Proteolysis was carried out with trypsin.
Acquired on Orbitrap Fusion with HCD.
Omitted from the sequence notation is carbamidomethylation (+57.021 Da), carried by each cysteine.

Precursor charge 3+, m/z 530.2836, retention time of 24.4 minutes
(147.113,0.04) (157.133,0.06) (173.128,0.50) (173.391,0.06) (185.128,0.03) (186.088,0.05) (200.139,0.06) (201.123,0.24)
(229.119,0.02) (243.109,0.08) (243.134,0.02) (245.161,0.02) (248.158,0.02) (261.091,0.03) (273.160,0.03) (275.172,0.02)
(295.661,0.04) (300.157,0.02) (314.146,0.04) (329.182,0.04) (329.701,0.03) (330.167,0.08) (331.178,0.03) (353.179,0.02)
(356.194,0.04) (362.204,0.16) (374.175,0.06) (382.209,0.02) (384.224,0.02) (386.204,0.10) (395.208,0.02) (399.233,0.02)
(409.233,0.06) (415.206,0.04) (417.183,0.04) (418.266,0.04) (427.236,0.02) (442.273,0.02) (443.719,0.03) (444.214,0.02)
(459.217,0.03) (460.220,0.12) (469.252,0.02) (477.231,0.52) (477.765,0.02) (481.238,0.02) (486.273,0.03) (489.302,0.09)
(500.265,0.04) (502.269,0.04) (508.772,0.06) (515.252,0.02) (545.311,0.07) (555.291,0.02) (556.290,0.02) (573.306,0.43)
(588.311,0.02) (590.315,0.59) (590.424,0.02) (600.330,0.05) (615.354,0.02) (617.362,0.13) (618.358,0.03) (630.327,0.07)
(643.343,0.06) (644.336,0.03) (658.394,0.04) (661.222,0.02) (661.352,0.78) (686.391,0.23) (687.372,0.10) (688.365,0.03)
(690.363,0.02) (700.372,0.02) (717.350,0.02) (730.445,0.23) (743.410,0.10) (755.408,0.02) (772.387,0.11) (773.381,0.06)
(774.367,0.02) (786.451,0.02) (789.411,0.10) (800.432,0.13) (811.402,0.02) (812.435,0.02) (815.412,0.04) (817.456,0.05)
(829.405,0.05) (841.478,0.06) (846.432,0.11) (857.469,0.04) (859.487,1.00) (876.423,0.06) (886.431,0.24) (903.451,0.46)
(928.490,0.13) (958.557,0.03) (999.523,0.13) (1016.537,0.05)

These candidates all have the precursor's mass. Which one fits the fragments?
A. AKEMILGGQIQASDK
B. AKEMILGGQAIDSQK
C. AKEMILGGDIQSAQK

AKEMILGGQAIDSQK, option B. Matched ions (b and y): 17 for A, 24 for B and 15 for C.

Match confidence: 99%
Peak identities: 147.113 y1, 157.133 int(AI-28), 185.128 int(AI), 186.088 int(GQ), 200.139 b2, 229.119 int(ID), 243.109 int(GGQ), 261.091 int(EM), 275.172 y2, 295.661 y5(2+), 300.157 int(AID), 314.146 int(GGQA), 329.182 b3, 331.178 y6(2+), 356.194 int(LGGQ), 362.204 y3, 374.175 int(EMI), 386.204 y7-18(2+), 395.208 y7(2+), 415.206 y8-17(2+), 443.719 y9-17(2+), 459.217 y4-18, 460.220 b4, 477.231 y4, 500.265 b10(2+), 502.269 int(KEMI), 508.772 y10(2+), 545.311 a5, 555.291 b5-18, 573.306 b5, 590.315 y5, 643.343 y6-18, 658.394 a6, 661.352 y6, 686.391 b6, 743.410 b7, 772.387 y7-17, 789.411 y7, 800.432 b8, 829.405 y8-17, 846.432 y8, 886.431 y9-17, 903.451 y9, 928.490 b9, 999.523 b10, 1016.537 y10
Looks chimeric with: TVEIQAGLTK (2+), giving 201.123 b2, 330.167 b3, 418.266 y4, 489.302 y5, 617.362 y6, 730.445 y7, 859.487 y8, 958.557 y9